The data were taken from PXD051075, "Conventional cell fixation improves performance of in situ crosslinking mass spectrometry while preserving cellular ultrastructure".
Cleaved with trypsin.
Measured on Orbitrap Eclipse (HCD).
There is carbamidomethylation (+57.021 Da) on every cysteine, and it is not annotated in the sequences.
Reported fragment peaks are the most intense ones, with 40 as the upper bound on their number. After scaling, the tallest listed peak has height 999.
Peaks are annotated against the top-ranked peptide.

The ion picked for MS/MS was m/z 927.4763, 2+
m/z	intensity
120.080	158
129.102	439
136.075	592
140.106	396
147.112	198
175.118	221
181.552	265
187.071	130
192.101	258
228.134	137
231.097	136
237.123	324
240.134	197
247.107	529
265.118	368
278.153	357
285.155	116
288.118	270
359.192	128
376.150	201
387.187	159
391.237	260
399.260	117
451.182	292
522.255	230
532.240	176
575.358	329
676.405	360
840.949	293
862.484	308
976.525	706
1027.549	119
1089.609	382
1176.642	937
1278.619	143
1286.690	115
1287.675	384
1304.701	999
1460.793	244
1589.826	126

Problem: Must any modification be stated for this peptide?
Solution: Reportable modification: yes; propionylation on K12.

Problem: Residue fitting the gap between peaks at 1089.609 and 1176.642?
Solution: Difference 87.033, in line with serine (S) (residue mass 87.032).

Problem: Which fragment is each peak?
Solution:
- 147.112: y1+ +K
- 278.153: y2+ +M
- 391.237: y3+ +I
- 575.358: y4+ +K(prop)
- 676.405: y5+ +T
- 862.484: y6+ +W
- 976.525: y7+ +N
- 1089.609: y8+ +L
- 1176.642: y9+ +S
- 1304.701: y10+ +Q
- 1460.793: y12+ +GV
- 1589.826: y13+ +E
- 265.118: b2+ +YT
- 451.182: b4+ +EG
- 129.102: y1-H2O+
- 1286.690: y10-H2O+
- 1287.675: y10-NH3+
- 247.107: b2-H2O+
- 376.150: b3-H2O+
- 532.240: b5-H2O+
- 237.123: a2+
- 187.071: internal EG
- 228.134: internal VQ
- 231.097: internal TE
- 285.155: internal GVQ
- 288.118: internal TEG
- 387.187: internal TEGV
- 399.260: internal TK(prop)I
- 136.075: imm(Y)

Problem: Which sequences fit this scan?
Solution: YTEGVQSLNWTK(prop)IMK
Probability: 90%

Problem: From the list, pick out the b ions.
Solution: b2 and b4.

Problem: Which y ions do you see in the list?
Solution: y1, y2, y3, y4, y5, y6, y7, y8, y9, y10, y12 and y13.

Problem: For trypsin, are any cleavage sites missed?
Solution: None were missed.

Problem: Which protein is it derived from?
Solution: FACT complex subunit SPT16 (SUPT16H, Q9Y5B9, Homo sapiens), residues 893 to 907.